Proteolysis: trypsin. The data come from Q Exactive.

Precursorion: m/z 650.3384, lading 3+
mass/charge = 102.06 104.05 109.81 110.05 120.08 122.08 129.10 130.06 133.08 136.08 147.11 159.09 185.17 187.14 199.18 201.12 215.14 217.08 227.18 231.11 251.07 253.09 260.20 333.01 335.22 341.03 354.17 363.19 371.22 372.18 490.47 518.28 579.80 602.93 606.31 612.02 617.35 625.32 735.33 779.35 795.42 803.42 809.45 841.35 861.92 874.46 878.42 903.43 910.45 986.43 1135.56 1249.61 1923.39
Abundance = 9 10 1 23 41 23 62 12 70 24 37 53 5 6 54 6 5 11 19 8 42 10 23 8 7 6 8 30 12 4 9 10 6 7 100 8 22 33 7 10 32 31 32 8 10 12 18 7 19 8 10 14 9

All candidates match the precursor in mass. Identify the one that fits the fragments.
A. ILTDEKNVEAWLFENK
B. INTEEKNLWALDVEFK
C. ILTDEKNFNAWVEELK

Option C. Number of matched b and y ions: 6 for A, 1 for B and 11 for C.

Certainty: 99%
Fragment matches: 147.11: y1+; 260.20: y2+; 518.28: y4+; 617.35: y5+; 803.42: y6+; 874.46: y7+; 1135.56: y9+; 1249.61: y10+; 625.32: y10++; 861.92: y14++; 227.18: b2+; 129.10: y1-H2O+; 371.22: y3-H2O+; 199.18: a2+; 372.18: int EEL; 102.06: immonium E; 120.08: immonium F; 159.09: immonium W